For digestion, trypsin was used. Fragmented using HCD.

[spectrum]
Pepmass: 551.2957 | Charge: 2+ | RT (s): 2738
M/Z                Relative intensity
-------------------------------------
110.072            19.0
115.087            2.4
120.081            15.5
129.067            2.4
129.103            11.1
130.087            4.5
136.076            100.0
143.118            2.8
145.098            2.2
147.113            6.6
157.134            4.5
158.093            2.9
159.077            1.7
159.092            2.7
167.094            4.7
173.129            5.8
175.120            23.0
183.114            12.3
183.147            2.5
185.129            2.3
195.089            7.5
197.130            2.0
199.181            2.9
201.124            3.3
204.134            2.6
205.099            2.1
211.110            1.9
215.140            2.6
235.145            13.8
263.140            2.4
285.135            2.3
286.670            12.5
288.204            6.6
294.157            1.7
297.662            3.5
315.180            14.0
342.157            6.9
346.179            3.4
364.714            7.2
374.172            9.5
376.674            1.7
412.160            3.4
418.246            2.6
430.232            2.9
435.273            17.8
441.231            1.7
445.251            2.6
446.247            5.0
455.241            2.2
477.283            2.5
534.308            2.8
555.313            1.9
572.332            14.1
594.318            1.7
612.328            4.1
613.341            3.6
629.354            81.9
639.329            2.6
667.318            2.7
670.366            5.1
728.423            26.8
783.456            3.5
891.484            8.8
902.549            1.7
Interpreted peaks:
175.120,y1
288.204,y2
435.273,y3
572.332,y4
286.670,y4²⁺
629.354,y5
315.180,y5²⁺
728.423,y6
364.714,y6²⁺
891.484,y7
446.247,y7²⁺
211.110,b2
374.172,b3
667.318,b6
158.093,y1-NH3
418.246,y3-NH3
612.328,y5-NH3
455.241,b8-H2O²⁺
183.114,a2
346.179,a3
639.329,a6
167.094,internal GH-CO
195.089,internal GH
235.145,internal VY-CO
263.140,internal VY
285.135,internal HF
294.157,internal VGH
342.157,internal GHF
110.072,imm H
120.081,imm F
136.076,imm Y
Leading candidate: (-17.03)-QVYVGHFLR, 98%
Calculated mass: 1100.5767 Da
Mass error: +0.1 ppm
Matched intensity: 81%
Backbone bonds with an ion: 7 of 8
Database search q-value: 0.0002
Measured neutral mass: 1100.577 Da
Residues the ladder does not order: Q1-V2